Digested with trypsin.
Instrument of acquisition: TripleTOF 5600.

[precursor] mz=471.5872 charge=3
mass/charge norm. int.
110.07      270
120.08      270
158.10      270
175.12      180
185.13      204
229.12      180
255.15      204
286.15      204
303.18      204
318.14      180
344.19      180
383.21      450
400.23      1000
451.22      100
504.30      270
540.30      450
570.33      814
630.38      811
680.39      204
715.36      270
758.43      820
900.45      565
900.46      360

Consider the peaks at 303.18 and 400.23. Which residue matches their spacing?
Here the gap is 97.05, a match for proline (P) with its residue mass of 97.05.

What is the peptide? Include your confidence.
* HM(ox)LGLFQGIPGAR [99%]

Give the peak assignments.
- 175.12: y1
- 303.18: y3
- 400.23: y4
- 570.33: y6
- 715.36: b6
- 900.45: b8
- 158.10: y1-NH3
- 286.15: y3-NH3
- 383.21: y4-NH3
- 504.30: b5-CH4SO
- 110.07: Imm-H
- 120.08: Imm-F

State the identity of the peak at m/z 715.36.
The peak at m/z 715.36 is b6: the first 6 residues (HMLGLF), charge 1+.

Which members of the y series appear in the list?
y1, y3, y4 and y6.

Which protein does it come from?
tRNA-dihydrouridine(20/20a) synthase (dusA, Q8X5V6, Escherichia coli), residues 302 to 314.

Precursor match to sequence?
Calculated m/z: 471.5871; error: +0.2 ppm.